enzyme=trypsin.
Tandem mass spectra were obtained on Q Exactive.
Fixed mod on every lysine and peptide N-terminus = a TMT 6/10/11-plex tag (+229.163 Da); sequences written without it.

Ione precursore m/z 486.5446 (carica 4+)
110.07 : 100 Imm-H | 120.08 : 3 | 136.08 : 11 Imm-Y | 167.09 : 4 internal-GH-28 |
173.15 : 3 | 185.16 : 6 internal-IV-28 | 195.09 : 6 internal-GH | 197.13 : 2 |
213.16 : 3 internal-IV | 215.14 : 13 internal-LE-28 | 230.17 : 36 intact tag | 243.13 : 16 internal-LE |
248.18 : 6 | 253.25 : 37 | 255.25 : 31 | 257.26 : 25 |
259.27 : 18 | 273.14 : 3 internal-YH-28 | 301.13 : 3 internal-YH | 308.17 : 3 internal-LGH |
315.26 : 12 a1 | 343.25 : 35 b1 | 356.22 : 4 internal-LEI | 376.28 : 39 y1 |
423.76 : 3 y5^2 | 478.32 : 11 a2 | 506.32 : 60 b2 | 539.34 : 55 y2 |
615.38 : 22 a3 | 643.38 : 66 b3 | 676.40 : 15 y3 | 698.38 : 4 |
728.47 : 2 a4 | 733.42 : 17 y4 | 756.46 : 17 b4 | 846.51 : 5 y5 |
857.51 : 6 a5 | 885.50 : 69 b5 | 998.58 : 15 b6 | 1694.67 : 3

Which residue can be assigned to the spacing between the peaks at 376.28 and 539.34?
The gap is 163.06, which matches tyrosine (Y), residue mass 163.06.

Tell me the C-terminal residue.
It is lysine (K).

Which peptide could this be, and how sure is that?
LYHLEIVLGHYK (high, 99%)

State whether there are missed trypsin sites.
None present.

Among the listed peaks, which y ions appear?
y1, y2, y3, y4 and y5.

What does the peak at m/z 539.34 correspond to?
At m/z 539.34: y2, corresponding to the last 2 residues (YK), charge 1+.

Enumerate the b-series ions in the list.
b1, b2, b3, b4, b5 and b6.